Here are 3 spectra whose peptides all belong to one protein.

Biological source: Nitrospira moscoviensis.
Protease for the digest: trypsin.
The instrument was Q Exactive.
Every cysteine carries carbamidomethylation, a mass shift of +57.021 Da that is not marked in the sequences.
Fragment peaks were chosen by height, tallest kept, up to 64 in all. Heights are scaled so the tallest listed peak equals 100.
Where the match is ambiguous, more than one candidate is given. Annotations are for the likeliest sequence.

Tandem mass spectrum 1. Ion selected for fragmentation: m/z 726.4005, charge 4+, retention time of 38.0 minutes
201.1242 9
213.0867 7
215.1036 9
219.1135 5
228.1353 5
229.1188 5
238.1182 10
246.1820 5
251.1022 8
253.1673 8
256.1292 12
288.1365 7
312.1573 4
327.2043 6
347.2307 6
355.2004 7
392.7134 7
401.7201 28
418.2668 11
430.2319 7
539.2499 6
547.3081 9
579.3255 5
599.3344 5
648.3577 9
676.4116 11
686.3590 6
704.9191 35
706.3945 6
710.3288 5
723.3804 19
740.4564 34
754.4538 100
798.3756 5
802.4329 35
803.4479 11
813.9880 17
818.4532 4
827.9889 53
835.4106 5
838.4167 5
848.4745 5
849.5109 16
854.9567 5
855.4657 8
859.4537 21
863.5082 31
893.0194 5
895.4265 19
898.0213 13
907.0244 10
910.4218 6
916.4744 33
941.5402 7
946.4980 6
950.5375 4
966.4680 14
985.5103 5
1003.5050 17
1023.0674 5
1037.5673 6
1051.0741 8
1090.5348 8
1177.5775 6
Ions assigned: 246.1820: y2+; 347.2307: y3+; 418.2668: y4+; 547.3081: y5+; 648.3577: y6+; 802.4329: y8+; 401.7201: y8++; 859.4537: y9+; 430.2319: y9++; 916.4744: y10+; 1003.5050: y11+; 1090.5348: y12+; 1177.5775: y13+; 676.4116: b12++; 704.9191: b13++; 754.4538: b14++; 827.9889: b15++; 863.5082: b16++; 907.0244: b17++; 950.5375: b18++; 1051.0741: b21++; 201.1242: y4-NH3++; 392.7134: y8-H2O++; 253.1673: b2-NH3+; 898.0213: b17-H2O++; 941.5402: b18-H2O++; 219.1135: int. FA; 238.1182: int. PGT-H2O; 256.1292: int. PGT
Sequence: IRSVIEALRLAEGVFASSSGGPGTEATVK (confidence 99%)

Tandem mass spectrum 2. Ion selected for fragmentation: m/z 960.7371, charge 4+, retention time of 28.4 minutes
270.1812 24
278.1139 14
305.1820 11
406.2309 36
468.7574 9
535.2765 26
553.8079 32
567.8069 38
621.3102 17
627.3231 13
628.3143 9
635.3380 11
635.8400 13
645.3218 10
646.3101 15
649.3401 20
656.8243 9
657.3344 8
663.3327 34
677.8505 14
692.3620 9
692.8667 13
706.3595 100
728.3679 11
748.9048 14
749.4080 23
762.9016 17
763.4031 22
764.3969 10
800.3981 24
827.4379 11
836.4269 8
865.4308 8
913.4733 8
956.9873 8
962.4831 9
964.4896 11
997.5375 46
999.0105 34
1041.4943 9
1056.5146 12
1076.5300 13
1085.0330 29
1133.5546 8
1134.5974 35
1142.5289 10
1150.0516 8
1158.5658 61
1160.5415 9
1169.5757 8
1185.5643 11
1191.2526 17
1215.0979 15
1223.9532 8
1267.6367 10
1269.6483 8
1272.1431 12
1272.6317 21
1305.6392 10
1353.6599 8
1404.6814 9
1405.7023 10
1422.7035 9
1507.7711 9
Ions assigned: 305.1820: y3+; 406.2309: y4+; 535.2765: y5+; 663.3327: y6+; 800.3981: y7+; 913.4733: y8+; 1076.5300: y9+; 1133.5546: y10+; 1305.6392: y12+; 999.0105: y18++; 1056.5146: y19++; 1085.0330: y20++; 1158.5658: y21++; 1215.0979: y22++; 1272.1431: y23++; 1353.6599: y24++; 1223.9532: y33+++; 270.1812: b3+; 997.5375: b10+; 1134.5974: b11+; 567.8069: b11++; 649.3401: b12++; 706.3595: b13++; 762.9016: b14++; 836.4269: b15++; 645.3218: y6-H2O+; 646.3101: y6-NH3+; 1150.0516: y21-NH3++; 1507.7711: b14-NH3+; 827.4379: b15-H2O++; 278.1139: int. YN; 763.4031: b14++ iso1
Sequence: VAVTGGIRQDHYNIFGDATTYRVTAGYLHQETGTK (confidence 99%)

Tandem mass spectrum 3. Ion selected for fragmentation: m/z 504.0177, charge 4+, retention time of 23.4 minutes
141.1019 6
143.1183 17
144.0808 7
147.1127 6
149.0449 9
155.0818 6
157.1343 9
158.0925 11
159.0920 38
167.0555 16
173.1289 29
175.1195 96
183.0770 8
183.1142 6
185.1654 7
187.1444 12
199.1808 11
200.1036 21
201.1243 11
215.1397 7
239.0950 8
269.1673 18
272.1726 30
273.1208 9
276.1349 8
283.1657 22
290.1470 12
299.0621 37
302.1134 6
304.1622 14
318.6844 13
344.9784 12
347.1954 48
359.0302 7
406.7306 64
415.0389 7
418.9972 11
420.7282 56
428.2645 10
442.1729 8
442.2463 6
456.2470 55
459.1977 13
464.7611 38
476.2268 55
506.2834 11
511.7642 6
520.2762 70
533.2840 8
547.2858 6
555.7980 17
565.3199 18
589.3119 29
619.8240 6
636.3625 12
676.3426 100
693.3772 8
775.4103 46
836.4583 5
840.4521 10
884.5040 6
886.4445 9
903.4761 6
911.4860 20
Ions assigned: 175.1195: y1+; 290.1470: y2+; 476.2268: y3+; 589.3119: y4+; 676.3426: y5+; 775.4103: y6+; 903.4761: y7+; 428.2645: b4+; 565.3199: b5+; 283.1657: b5++; 636.3625: b6+; 318.6844: b6++; 693.3772: b7+; 347.1954: b7++; 840.4521: b8+; 420.7282: b8++; 911.4860: b9+; 456.2470: b9++; 520.2762: b10++; 555.7980: b11++; 619.8240: b12++; 158.0925: y1-NH3+; 273.1208: y2-NH3+; 459.1977: y3-NH3+; 886.4445: y7-NH3+; 511.7642: b10-NH3++; 547.2858: b11-NH3++; 173.1289: int. SL-CO; 183.1142: int. SL-H2O; 200.1036: int. AQ; 201.1243: int. SL; 276.1349: int. AGF; 302.1134: int. WD; 159.0920: imm(W)
Sequence: RLASHAGFAQAQVSLWDR (confidence 99%)

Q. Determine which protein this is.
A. Putative Vitamin B12 transporter BtuB (NITMOv2_1830, A0A0K2GBC1).

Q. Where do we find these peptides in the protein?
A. IRSVIEALRLAEGVFASSSGGPGTEATVK (75-103), RLASHAGFAQAQVSLWDR (395-412), VAVTGGIRQDHYNIFGDATTYRVTAGYLHQETGTK (413-447).

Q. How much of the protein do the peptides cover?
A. They account for 82 of the protein's 674 residues (12%).